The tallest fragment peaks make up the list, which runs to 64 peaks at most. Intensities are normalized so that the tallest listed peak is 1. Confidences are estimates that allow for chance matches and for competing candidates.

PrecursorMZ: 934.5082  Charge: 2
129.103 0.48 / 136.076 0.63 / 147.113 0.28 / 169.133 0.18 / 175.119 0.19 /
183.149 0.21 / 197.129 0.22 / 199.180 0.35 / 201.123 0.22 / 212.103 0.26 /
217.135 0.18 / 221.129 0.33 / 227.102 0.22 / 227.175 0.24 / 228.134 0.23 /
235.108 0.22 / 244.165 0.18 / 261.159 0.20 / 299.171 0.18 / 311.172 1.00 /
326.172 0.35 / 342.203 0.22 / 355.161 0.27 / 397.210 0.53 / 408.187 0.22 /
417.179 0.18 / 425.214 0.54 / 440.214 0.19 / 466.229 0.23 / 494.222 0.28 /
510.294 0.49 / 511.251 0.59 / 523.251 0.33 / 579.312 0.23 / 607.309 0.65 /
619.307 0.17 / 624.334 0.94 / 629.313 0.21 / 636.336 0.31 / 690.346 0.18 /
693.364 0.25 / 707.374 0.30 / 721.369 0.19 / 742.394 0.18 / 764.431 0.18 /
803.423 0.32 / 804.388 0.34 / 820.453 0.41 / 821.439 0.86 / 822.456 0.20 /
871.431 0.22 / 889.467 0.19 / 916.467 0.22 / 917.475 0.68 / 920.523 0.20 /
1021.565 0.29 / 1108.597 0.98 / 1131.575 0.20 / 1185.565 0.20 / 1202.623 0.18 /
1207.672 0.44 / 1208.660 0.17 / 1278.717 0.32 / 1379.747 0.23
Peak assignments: 1108.597: y11; 821.439: y8; 129.103: y1-18; 1207.672: y12; 199.180: a2; 1278.717: y13; 1021.565: y10; 147.113: y1; 227.175: b2; 1379.747: y14; 342.203: b3; 920.523: y9; 764.431: y7
Peptide call: LIDFTAVSTVGGTALQFK (confident)
Molecular formula: C86H138N20O26; Calculated monoisotopic mass: 1867.0091 Da; Intensity explained: 24%; Observed mass: 1867.002 Da; Stretches of unproven order: G12-F17

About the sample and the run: The biological material was derived from Maribacter sp. MAR_2009_72. Conditions of this sample: strain: MAR_2009_72 (DSM 29384); material: cells; medium: HaHa_100V with 0.3 g/L casamino acids; treatment: galactose; dose: 2 g/L; time: harvest at OD600 0.25. The enzyme used for digestion was trypsin. For these measurements the instrument was Q Exactive HF and fragmentation was done by HCD.